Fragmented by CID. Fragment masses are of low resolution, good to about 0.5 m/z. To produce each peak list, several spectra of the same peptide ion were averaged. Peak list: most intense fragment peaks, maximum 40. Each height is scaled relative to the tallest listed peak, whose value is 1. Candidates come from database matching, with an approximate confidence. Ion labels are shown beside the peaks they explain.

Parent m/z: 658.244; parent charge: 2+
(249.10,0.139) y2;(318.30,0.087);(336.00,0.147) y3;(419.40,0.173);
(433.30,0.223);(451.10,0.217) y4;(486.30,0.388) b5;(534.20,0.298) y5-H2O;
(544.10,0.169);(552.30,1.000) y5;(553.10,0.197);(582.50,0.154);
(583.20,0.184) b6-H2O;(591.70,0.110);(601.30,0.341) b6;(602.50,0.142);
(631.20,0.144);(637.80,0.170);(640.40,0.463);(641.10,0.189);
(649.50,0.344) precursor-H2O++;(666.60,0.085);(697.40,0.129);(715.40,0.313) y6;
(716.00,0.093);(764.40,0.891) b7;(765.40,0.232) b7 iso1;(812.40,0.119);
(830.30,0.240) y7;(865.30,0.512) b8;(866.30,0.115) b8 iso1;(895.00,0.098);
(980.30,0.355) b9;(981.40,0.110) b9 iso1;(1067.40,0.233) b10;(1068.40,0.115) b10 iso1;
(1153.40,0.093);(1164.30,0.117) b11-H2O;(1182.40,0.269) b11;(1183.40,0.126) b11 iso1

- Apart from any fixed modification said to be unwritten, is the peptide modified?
  None.

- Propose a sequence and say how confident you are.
  VEGAEDYTDSDD
Posterior probability: 0.99

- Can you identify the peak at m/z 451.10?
  m/z 451.10 is labelled y4, which refers to the last 4 residues (DSDD), charge 1+.

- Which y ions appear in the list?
  y2, y3, y4, y5, y6 and y7.